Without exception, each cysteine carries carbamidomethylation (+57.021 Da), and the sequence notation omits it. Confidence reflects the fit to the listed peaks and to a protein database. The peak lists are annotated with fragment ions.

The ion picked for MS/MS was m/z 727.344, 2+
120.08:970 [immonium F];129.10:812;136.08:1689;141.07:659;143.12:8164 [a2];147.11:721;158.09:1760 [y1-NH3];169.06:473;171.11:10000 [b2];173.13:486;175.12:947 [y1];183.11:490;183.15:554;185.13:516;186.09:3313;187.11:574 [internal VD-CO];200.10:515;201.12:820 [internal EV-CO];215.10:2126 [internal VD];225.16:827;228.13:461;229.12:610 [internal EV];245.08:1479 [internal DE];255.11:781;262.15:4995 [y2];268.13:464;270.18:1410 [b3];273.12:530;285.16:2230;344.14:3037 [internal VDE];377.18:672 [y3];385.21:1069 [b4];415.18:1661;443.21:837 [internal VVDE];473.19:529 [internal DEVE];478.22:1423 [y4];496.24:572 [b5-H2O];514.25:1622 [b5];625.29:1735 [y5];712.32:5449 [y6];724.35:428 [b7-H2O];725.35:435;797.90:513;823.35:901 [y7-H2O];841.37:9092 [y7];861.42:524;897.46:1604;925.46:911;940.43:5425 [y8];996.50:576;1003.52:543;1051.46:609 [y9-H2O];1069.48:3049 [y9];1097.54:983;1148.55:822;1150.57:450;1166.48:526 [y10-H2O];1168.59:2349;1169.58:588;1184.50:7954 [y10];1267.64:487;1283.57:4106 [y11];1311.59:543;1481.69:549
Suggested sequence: AVVDEVESFTDSR (0.99)
PTMs: none
Calculated monoisotopic mass: 1452.6733 Da
Share of listed intensity explained: 74%
Cleavages seen: 11 of 12
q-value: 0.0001
Residues the ladder does not order: A1-V2

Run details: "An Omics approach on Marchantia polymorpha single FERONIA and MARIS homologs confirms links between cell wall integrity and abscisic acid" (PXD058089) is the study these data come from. The biological material was derived from Marchantia polymorpha. Conditions of this sample: run type: fraction series; material: thallus with rhizoids; pooled conditions: Tak-1, Tak-2, Mpfer-1, Mpmri-1; extract: strong cation exchange fractionation; fraction: SCX fraction 5. Proteins were digested with trypsin. The mass spectrometer used was Q Exactive Plus, with HCD as the fragmentation method.